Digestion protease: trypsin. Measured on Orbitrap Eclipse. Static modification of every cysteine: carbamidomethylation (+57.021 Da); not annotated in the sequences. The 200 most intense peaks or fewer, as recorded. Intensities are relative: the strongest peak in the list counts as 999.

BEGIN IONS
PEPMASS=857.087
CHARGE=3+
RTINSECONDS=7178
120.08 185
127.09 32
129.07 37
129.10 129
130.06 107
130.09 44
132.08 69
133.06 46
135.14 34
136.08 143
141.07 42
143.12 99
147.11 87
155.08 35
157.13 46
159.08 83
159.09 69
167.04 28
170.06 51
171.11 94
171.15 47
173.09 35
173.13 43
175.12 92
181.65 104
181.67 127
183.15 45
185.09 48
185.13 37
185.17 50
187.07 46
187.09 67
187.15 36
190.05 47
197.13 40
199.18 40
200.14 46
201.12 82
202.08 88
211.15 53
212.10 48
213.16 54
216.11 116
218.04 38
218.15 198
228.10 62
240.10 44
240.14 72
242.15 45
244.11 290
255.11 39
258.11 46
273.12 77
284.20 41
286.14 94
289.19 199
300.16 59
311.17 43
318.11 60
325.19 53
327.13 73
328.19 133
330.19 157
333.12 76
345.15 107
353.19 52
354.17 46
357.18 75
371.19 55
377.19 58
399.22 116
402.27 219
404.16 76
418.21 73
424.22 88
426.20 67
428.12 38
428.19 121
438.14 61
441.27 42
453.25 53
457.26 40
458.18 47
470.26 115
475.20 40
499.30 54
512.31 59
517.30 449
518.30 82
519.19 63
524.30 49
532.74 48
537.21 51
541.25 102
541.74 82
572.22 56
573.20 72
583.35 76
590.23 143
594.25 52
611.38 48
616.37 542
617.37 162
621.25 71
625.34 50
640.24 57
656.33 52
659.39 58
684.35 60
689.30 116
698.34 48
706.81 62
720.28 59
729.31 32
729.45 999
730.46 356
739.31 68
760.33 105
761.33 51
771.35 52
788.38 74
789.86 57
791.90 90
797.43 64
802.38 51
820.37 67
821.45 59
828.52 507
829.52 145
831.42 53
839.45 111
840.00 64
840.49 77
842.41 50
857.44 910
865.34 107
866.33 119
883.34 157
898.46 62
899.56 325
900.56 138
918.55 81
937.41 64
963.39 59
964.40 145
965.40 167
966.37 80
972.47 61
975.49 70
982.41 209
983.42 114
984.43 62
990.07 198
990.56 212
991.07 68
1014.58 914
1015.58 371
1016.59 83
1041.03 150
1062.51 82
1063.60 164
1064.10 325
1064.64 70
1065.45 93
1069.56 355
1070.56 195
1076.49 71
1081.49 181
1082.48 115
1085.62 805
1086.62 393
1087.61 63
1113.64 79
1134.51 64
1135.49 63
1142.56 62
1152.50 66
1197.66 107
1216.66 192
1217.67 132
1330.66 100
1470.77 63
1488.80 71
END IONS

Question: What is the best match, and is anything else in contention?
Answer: GWTTCNYVVASNMADAVLVDLAAK (almost certain)

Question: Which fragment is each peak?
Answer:
y1 147.11
y2 218.15
y3 289.19
y4 402.27
y5 517.30
y6 616.37
y7 729.45
y8 828.52
y9 899.56
y10 1014.58
y11 1085.62
y12 1216.66
b2 244.11
b3 345.15
b6 720.28
b7 883.34
b8 982.41
b9 1081.49
y1-H2O 129.10
y1-NH3 130.09
y2-H2O 200.14
y2-NH3 201.12
y15-H2O 1470.77
b4-H2O 428.19
b8-H2O 964.40
b10-H2O 1134.51
b10-NH3 1135.49
a2 216.11
internal-AS-H2O 141.07
internal-VA-CO 143.12
internal-LA-CO 157.13
internal-AS 159.08
internal-VA 171.11
internal-LA 185.13
internal-VL-CO 185.17
internal-AD 187.07
internal-SN 202.08
internal-VL 213.16
internal-ASN-H2O 255.11
internal-ADA 258.11
internal-ASN 273.12
internal-AVL 284.20
internal-DAV 286.14
internal-DLA 300.16
internal-MAD 318.11
internal-LVD 328.19
internal-SNM 333.12
internal-ADAV 357.18
internal-DLAA 371.19
internal-NYV 377.19
internal-DAVL 399.22
internal-ASNM 404.16
internal-CNY 438.14
internal-LVDL 441.27
internal-CNYV 537.21
imm Y 136.08
imm W 159.09
y5 iso1 518.30
y6 iso1 617.37
y7 iso1 730.46
y8 iso1 829.52
y9 iso1 900.56
b8 iso1 983.42
y10 iso1 1015.58
y10 iso2 1016.59
y11 iso1 1086.62

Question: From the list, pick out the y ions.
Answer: y1, y2, y3, y4, y5, y6, y7, y8, y9, y10, y11 and y12.